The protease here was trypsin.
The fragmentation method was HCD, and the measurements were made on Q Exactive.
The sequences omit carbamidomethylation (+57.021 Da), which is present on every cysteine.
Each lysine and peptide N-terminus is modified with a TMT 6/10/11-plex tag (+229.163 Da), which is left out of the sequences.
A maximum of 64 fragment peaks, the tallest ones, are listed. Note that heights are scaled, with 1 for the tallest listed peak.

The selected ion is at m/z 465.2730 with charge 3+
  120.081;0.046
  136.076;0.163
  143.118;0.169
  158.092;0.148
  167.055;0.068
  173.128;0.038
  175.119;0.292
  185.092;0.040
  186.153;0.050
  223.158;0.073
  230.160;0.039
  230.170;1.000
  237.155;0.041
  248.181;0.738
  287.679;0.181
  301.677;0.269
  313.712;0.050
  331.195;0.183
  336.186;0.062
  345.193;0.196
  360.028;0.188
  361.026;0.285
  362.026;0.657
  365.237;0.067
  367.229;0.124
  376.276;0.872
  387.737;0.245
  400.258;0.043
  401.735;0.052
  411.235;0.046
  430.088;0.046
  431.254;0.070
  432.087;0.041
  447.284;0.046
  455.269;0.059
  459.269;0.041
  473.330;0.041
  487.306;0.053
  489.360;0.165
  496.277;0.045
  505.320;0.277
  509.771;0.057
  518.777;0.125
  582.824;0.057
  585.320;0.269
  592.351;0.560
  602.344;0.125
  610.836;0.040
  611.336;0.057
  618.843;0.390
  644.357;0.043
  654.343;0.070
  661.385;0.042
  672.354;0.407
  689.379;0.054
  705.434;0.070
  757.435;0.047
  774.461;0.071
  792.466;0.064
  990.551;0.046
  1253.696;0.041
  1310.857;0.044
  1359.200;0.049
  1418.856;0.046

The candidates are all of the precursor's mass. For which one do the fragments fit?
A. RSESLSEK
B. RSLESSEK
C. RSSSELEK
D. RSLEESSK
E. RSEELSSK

Selected: A, RSESLSEK. Count the b and y ions that match: 12 for A, 6 for B, 4 for C, 3 for D and 6 for E.

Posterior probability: 99%
Marked peaks: 230.17 (tag ion) | 376.28 (y1) | 592.35 (y3) | 672.35 (b4-NH3) | 505.32 (y2) | 301.68 (b3++) | 585.32 (b3-NH3) | 345.19 (b4++) | 602.34 (b3) | 774.46 (y5-H2O) | 705.43 (y4) | 792.47 (y5) | 336.19 (b4-H2O++) | 509.77 (b7++) | 689.38 (b4) | 487.31 (y2-H2O) | 401.74 (b5++) | 661.39 (a4) | 237.16 (b2++) | 459.27 (precursor-H2O+++)